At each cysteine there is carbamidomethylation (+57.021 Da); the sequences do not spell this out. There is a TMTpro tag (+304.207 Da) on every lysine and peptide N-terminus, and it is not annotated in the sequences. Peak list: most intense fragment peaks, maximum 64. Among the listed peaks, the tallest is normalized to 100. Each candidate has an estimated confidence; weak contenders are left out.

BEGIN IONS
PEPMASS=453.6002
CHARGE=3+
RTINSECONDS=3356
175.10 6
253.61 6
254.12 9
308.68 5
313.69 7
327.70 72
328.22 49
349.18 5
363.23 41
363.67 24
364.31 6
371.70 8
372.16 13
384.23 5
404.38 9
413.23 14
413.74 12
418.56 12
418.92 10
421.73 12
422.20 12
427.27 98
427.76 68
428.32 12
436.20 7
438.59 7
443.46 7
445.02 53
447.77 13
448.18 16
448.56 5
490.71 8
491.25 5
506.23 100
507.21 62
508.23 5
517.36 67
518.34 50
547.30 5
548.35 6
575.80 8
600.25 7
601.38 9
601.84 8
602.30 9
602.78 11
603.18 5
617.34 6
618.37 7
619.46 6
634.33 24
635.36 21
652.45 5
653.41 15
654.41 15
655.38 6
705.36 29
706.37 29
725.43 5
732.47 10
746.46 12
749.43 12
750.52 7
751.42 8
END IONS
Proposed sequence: VLHAQPFSR
Confidence: very high
Modifications: only the fixed ones
Formula: C56[13C]7H100N16[15N]2O15
Monoisotopic mass: 1357.7791 Da
Precursor error: -0.2 ppm
Backbone bonds with an ion: 6 of 8
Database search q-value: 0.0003
Protein: Medium/long-chain acyl-CoA thioesterase YigI (KY5_6622, A0A291QIM2)
Residues: 28-36
Organism: Streptomyces formicae
Residues the ladder does not order: P6-S8
Interpreted peaks: y4 = 506.23, b5++ = 427.27, b3++ = 327.70, b2 = 517.36, b4++ = 363.23, y6 = 705.36, y5 = 634.33, parent-H2O+++ = 447.77, y7++ = 421.73, b1 = 404.38, y4++ = 254.12, y5-NH3 = 617.34, y1 = 175.10, b4 = 725.43

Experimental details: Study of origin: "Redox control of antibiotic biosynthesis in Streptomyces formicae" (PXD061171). The sample derives from Streptomyces formicae. Recorded for this sample: material: whole-cell biomass; medium: SFM agar; time: 5 days growth. Proteolysis was carried out with trypsin. Setup: Orbitrap Eclipse, CID. Fragment m/z values are accurate only to about 0.5.